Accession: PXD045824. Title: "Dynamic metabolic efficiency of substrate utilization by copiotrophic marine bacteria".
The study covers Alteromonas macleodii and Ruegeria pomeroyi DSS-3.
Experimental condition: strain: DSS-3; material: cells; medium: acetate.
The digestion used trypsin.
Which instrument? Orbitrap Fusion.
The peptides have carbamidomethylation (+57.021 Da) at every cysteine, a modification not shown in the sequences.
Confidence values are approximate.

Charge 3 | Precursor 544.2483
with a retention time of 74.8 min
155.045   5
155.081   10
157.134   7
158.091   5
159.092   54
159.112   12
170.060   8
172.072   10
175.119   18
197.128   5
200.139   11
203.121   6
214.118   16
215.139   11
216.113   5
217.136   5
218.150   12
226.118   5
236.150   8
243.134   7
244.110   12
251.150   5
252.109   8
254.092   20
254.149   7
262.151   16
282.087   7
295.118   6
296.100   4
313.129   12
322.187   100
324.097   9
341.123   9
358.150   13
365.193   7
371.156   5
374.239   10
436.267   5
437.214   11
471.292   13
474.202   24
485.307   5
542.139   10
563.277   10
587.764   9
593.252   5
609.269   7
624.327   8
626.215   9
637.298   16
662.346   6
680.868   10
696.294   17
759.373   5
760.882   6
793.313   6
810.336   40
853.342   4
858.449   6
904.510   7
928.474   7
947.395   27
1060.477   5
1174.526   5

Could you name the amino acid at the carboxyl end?
Arginine, R.

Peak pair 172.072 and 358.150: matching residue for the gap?
Observed difference: 186.078. Matching residue: tryptophan (W). Residue mass: 186.079.

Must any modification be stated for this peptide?
None to report.

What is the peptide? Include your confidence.
NGWVNIHNSGDDFR
Assignment confidence: 99%

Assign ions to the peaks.
322.19 is y2, 159.09 is Imm-W, 810.34 is y7, 947.40 is y8, 474.20 is y8^2+, 175.12 is y1, 696.29 is y6, 214.12 is VN internal, 637.30 is y11^2+, 358.15 is b3, 244.11 is GW internal, 437.21 is y3, 172.07 is b2, 587.76 is y10^2+, 341.12 is b3-NH3, 252.11 is HN internal, 365.19 is NIH internal, 793.31 is y7-NH3, 251.15 is IH internal, 1174.53 is y10, 216.11 is GW-CO internal, 1060.48 is y9, 155.05 is b2-NH3, 158.09 is y1-NH3

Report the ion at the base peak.
m/z 322.187 is y2: the last 2 residues (FR), charge 1+.

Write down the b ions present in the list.
b2 and b3.